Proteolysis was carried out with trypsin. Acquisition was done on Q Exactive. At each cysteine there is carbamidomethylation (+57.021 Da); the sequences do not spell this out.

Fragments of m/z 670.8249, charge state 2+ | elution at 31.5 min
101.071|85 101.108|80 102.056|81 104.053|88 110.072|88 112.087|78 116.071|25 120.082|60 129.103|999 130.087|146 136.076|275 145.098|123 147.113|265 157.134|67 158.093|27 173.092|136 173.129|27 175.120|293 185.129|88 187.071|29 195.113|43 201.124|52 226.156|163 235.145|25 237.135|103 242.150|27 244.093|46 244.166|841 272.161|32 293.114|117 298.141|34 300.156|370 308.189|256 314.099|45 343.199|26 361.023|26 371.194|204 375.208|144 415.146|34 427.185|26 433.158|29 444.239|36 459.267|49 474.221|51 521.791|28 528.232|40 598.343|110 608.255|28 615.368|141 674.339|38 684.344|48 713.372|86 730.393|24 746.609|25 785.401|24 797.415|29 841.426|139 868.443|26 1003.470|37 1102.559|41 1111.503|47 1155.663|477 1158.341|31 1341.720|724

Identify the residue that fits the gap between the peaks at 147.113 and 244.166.
Gap: 97.053 | Match: proline (P) | Residue mass: 97.053

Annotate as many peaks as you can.
147.113 (y1) | 244.166 (y2) | 375.208 (y3) | 1111.503 (y9) | 474.221 (b4) | 674.339 (b6) | 129.103 (y1-H2O) | 130.087 (y1-NH3) | 226.156 (y2-H2O) | 101.108 (a1) | 433.158 (int TEDS) | 102.056 (E immonium) | 104.053 (M immonium) | 136.076 (Y immonium)

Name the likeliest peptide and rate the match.
* KTEDSIYEMPK | near certain